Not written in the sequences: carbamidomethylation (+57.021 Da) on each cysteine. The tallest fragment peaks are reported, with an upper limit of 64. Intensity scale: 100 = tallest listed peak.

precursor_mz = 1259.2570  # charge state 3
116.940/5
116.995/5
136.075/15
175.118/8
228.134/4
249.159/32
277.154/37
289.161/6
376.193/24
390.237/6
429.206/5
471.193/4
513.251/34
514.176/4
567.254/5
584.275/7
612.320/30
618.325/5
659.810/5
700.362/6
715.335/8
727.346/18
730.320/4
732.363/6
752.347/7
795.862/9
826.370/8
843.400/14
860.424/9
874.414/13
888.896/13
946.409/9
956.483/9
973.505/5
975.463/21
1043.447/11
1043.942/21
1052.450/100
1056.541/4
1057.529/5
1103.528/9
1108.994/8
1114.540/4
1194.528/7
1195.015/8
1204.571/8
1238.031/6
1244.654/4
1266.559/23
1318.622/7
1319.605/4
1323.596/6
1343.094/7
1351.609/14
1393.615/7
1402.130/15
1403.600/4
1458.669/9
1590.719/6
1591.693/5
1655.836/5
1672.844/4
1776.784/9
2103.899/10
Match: IYLNNNQLTGLGSGNIPDDGESGQNTQTFDVHSNR
Certainty: near certain, 99%
Mods: none
Molecular formula: C157H243N49O60
Monoisotopic mass: 3774.7470 Da
Precursor error: +0.6 ppm
Matched intensity: 90%
Bond coverage: 27 of 34
Source protein: Leucine-rich repeat-containing N-terminal plant-type domain-containing protein (AXG93_3235s1060, A0A176WNX8)
Residues: 474-508
Precursor neutral mass: 3774.749 Da
Residues whose order the peaks leave open: I1-Y2, G10-L11, G14-N15, P17-D18, G20-E21, G23-Q24
Peak annotations: 175.118 = y1, 289.161 = y2, 376.193 = y3, 513.251 = y4, 612.320 = y5, 727.346 = y6, 874.414 = y7, 975.463 = y8, 1103.528 = y9, 1204.571 = y10, 1318.622 = y11, 659.810 = y11 2+, 752.347 = y13 2+, 1590.719 = y14, 795.862 = y14 2+, 1776.784 = y16, 888.896 = y16 2+, 946.409 = y17 2+, 2103.899 = y19, 1052.450 = y19 2+, 1108.994 = y20 2+, 1194.528 = y22 2+, 1238.031 = y23 2+, 1266.559 = y24 2+, 1351.609 = y26 2+, 1402.130 = y27 2+, 1458.669 = y28 2+, 277.154 = b2, 390.237 = b3, 618.325 = b5, 732.363 = b6, 860.424 = b7, 973.505 = b8, 1244.654 = b11, 1672.844 = b16, 1043.447 = y19-H2O 2+, 1043.942 = y19-NH3 2+, 1343.094 = y26-NH3 2+, 1393.615 = y27-NH3 2+, 715.335 = b6-NH3, 843.400 = b7-NH3, 956.483 = b8-NH3, 1056.541 = b9-H2O, 1057.529 = b9-NH3, 1114.540 = b10-NH3, 1655.836 = b16-NH3, 249.159 = a2, 228.134 = internal LN, 471.193 = internal NNNQ, 514.176 = internal PDDGE, 136.075 = imm Y

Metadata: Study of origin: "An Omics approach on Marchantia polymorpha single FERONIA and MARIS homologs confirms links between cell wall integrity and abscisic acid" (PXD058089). Sample source (organism): Marchantia polymorpha. The sample: run type: fraction series; material: thallus with rhizoids; pooled conditions: Tak-1, Tak-2, Mpfer-1, Mpmri-1; extract: strong cation exchange fractionation; fraction: SCX fraction 8. Proteins were digested with trypsin. Mass spectrometer: Q Exactive Plus. Fragmentation method: HCD.